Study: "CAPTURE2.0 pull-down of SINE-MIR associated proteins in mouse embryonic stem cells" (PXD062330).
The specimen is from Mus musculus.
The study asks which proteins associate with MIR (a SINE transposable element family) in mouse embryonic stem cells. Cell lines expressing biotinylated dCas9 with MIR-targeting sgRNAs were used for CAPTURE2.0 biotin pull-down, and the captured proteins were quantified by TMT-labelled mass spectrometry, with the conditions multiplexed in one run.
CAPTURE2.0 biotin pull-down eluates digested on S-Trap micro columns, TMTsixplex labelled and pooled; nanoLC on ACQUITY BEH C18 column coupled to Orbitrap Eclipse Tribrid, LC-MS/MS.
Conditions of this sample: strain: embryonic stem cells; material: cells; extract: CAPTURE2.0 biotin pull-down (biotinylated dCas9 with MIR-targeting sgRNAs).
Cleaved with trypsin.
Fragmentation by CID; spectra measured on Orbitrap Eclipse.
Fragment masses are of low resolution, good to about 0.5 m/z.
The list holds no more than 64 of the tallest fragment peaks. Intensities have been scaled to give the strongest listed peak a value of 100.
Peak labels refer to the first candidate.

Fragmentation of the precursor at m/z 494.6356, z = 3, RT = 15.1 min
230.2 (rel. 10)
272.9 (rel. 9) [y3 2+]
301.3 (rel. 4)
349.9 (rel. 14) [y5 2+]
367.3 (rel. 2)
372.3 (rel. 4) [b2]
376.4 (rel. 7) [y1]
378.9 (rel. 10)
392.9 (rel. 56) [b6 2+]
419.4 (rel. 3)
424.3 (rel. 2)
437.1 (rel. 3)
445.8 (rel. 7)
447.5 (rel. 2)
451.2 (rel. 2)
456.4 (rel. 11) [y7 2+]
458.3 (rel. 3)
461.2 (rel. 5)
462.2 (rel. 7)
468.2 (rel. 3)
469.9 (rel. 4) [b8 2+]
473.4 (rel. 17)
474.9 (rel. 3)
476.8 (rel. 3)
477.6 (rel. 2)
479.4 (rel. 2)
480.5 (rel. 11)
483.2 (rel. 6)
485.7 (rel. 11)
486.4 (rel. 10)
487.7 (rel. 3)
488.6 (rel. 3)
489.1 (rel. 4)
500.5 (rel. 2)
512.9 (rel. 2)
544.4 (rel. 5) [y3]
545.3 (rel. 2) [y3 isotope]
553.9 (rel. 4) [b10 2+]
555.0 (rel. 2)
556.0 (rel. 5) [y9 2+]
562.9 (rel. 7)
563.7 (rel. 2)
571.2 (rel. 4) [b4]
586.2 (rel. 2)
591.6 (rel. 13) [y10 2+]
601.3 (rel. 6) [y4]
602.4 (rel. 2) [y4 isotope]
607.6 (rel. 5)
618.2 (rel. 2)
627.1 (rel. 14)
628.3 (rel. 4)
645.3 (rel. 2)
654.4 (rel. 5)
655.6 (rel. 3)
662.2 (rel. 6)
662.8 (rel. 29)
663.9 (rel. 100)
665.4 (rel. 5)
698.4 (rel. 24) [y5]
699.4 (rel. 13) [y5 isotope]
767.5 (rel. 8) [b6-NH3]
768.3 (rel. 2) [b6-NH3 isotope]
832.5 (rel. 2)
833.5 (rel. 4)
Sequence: [TMT6plex]-AAQAGRPGPAK[TMT6plex]
Certainty: firm
PTMs: a TMT 6/10/11-plex tag on the N-terminus and a TMT 6/10/11-plex tag on K11; Elemental formula: C59[13C]8H114N18[15N]2O17; Calculated mass: 1480.8880 Da; Precursor mass error: -2.0 ppm; Share of listed intensity explained: 37%; Bond coverage: 7 of 10; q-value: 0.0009; Protein: Serine/threonine-protein kinase VRK1 (Vrk1, Q80X41); Species: Mus musculus; Order not fixed by the main ion series: Q3-A4, G5-R6, P9-A10